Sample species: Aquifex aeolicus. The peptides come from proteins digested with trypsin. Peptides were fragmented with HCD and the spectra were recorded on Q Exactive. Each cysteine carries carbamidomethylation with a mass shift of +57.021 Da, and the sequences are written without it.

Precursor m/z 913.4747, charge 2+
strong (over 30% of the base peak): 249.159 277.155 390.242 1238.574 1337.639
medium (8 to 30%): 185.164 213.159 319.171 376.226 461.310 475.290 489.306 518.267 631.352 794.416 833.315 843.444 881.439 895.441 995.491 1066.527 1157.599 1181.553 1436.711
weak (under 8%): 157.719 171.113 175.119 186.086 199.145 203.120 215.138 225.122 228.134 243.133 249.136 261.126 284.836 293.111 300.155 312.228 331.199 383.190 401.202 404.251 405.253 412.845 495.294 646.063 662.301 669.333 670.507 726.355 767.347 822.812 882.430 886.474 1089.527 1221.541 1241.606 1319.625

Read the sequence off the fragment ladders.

For the precursor at m/z 913.4747 in charge state 2+, the neutral mass is 1824.935 Da.

Start at 19.018 (water plus a proton) and follow the y series from the C-terminus:
y1 175.119: +156.101 = R
y3 319.171: +144.052 = a gap that may be G + S (this step gives no order)
y5 518.267: +199.096 = a gap that may be A + Q (this step gives no order)
y6 631.352: +113.085 = L/I
y7 794.416: +163.064 = Y
y8 881.439: +87.023 = S
y9 995.491: +114.052 = N
y10 1066.527: +71.036 = A
y11 1181.553: +115.026 = D
y12 1238.574: +57.021 = G
y13 1337.639: +99.065 = V
y14 1436.711: +99.072 = V
Subtracting the last y ion from MH+: 389.23 = an unassigned stretch

b ladder, starting at 1.007 for a proton, read from the N-terminus:
b2 277.155: +276.148 = a gap that may be L/I + Y (this step gives no order)
b3 390.242: +113.087 = L/I
b4 489.306: +99.064 = V

These steps get as far as {276.148}LVVGDANSYL{199.096}{144.052}R, leaving the gaps open. Mass does not tell L from I, so L stands for either.

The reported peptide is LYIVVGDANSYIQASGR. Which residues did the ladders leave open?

276.148 = LY (calculated 276.147)
199.096 = QA (calculated 199.096)
144.052 = SG (calculated 144.053)
Calculated mass 1824.937 Da; observed 1824.935 Da.

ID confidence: firm, 99%
Ions assigned:
1238.574 y12
277.155 b2
1337.639 y13
390.242 b3
249.159 a2
1066.527 y10
1436.711 y14
1181.553 y11
489.306 b4
376.226 internal YIV
995.491 y9
518.267 y5
794.416 y7
881.439 y8
475.290 internal YIVV
213.159 internal IV
319.171 y3
461.310 a4
631.352 y6
185.164 internal IV-CO
175.119 y1
1221.541 y12-NH3
312.228 internal IVV
199.145 internal VV
1319.625 y13-H2O
186.086 internal AN